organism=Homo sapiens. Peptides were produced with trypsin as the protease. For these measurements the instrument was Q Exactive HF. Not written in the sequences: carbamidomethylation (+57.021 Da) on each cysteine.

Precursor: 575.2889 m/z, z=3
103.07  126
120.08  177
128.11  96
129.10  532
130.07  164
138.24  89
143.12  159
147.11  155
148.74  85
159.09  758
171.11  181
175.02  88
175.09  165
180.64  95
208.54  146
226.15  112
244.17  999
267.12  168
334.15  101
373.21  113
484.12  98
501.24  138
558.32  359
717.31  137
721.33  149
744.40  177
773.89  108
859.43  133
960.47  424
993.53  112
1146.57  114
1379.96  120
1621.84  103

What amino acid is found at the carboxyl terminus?
Lysine (K).

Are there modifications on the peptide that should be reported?
Yes, this peptide has oxidation on M4.

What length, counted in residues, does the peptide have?
The peptide is 14 residues long.

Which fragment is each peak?
147.11: y1, 244.17: y2, 373.21: y3, 558.32: y5, 744.40: y6, 859.43: y7, 960.47: y8, 1146.57: y9, 171.11: b2, 129.10: y1-H2O, 226.15: y2-H2O, 143.12: a2, 334.15: int(FW), 501.24: int(WGKE), 120.08: imm. F, 159.09: imm. W

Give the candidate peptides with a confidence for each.
LGLM[+15.9949]FWTDWGKEPK
Confidence: 99%
Lower-ranked matches: -

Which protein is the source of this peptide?
Low-density lipoprotein receptor-related protein 2 (LRP2, P98164), residues 4196 to 4209.

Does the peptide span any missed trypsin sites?
Cleavage was missed after K11, for a total of 1.

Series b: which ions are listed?
b2.